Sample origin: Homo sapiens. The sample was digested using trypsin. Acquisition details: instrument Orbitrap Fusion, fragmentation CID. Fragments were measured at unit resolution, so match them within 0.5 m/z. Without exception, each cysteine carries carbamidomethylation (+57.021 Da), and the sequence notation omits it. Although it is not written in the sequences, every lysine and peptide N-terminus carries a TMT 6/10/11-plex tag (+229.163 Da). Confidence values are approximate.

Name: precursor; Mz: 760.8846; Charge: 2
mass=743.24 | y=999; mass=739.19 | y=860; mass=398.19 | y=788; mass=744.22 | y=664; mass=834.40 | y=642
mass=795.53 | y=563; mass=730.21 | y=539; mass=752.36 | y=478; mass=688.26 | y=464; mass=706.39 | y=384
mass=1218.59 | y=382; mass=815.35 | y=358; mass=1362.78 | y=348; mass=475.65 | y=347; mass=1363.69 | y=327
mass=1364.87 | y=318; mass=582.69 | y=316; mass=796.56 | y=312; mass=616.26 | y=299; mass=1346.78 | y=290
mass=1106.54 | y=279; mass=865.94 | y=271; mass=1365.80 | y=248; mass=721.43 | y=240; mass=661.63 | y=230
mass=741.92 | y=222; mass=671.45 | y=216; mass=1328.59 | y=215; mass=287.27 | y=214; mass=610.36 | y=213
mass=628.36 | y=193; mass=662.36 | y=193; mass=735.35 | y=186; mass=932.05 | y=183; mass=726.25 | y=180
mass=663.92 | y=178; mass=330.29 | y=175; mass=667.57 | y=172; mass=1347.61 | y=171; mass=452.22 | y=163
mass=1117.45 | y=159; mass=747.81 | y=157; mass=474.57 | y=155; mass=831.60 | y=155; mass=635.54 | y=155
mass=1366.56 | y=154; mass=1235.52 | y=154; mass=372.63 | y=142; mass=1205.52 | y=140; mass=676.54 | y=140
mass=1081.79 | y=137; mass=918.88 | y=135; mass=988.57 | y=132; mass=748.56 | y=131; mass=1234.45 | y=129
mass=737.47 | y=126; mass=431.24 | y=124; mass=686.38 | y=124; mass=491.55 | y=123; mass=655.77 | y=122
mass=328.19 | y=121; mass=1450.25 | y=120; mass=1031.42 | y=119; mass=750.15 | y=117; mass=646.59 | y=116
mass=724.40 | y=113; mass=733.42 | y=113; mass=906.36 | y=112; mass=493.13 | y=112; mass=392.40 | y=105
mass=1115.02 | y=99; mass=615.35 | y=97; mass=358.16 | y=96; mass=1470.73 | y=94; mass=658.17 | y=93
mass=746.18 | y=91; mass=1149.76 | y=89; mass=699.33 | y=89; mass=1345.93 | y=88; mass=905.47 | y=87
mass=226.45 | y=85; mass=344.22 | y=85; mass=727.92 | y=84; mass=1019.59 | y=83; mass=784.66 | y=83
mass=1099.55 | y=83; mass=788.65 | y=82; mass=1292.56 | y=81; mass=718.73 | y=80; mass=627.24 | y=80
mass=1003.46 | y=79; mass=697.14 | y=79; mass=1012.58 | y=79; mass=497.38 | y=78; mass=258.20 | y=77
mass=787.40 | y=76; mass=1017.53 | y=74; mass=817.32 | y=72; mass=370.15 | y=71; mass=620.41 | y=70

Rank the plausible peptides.
1. GAGSNAGASQSTQR [firm, 99%]

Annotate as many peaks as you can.
287.27 -> b1, 330.29 -> a2, 358.16 -> b2, 582.69 -> y12++, 616.26 -> b5, 706.39 -> y6, 752.36 -> precursor-H2O++, 787.40 -> a8, 815.35 -> b8, 817.32 -> y8-NH3, 834.40 -> y8, 905.47 -> y9, 1012.58 -> b10-H2O, 1019.59 -> y10, 1099.55 -> b11-H2O, 1106.54 -> y11, 1117.45 -> b11, 1218.59 -> b12, 1234.45 -> y13, 1328.59 -> b13-H2O, 1346.78 -> b13, 1347.61 -> b13 isotope

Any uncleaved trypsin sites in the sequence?
Missed cleavages: none.